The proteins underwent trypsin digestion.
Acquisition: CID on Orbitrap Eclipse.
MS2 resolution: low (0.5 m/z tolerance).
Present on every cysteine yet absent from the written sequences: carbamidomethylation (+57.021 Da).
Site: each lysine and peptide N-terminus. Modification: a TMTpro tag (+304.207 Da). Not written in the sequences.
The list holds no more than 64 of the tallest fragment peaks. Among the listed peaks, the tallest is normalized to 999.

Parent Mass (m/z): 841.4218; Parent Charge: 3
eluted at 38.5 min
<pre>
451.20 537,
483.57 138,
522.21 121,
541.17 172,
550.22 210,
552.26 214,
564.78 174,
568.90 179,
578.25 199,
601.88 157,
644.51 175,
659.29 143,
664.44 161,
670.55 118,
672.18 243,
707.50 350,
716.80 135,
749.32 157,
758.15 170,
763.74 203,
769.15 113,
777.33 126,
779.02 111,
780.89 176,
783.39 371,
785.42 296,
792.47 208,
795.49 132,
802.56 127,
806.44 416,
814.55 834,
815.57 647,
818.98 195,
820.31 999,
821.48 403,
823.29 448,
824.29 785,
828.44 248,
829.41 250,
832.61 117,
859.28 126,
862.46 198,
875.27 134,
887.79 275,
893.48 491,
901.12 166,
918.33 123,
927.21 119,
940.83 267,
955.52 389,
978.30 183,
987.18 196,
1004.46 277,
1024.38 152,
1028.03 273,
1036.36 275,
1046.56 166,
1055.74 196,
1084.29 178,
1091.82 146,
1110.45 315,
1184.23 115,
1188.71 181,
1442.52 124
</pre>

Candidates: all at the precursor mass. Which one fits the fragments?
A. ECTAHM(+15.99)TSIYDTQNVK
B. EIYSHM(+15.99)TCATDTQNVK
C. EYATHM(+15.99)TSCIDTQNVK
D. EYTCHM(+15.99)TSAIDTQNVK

The answer is B, EIYSHM(+15.99)TCATDTQNVK.

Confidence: firm
Peaks accounted for: 451.20: y1; 541.17: b6++; 550.22: y2; 664.44: y3; 672.18: b8++; 707.50: b9++; 758.15: b10++; 792.47: y4; 806.44: b11-H2O++; 893.48: y5; 987.18: b14++